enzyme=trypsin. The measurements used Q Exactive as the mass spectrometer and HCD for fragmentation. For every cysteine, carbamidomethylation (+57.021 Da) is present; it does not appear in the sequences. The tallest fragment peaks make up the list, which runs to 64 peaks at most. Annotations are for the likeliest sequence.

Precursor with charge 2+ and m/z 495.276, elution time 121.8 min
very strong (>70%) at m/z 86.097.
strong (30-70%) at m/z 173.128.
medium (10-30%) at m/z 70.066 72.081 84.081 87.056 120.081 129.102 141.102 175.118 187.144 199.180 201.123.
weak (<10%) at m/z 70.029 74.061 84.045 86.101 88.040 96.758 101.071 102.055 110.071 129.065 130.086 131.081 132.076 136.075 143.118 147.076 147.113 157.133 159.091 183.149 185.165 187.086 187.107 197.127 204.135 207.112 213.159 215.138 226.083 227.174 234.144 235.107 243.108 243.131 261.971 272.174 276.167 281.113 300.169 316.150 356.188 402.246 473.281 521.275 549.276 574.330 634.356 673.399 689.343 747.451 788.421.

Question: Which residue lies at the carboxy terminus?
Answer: Lysine (K)

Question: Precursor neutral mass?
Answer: Subtract 1.00728 from the m/z and multiply the result by 2: 988.537 Da.

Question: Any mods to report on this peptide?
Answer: No, none.

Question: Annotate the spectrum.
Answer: 147.113 (y1 +K), 234.144 (y2 +S), 521.275 (y5 +GVM), 634.356 (y6 +L), 747.451 (y7 +I), 243.108 (b2 +NQ), 356.188 (b3 +I), 129.102 (y1-H2O), 130.086 (y1-NH3), 226.083 (b2-NH3), 87.056 (a1), 72.081 (V immonium), 84.045 (Q-NH3 immonium), 84.081 (K-NH3 immonium), 86.097 (L/I immonium), 101.071 (Q immonium)

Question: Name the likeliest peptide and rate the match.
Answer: NQILGVMSK, probability 0.99

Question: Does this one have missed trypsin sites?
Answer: It has none.

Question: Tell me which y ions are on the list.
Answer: y1, y2, y5, y6 and y7.

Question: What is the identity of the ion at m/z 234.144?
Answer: The peak at m/z 234.144 is y2: the last 2 residues (SK), charge 1+.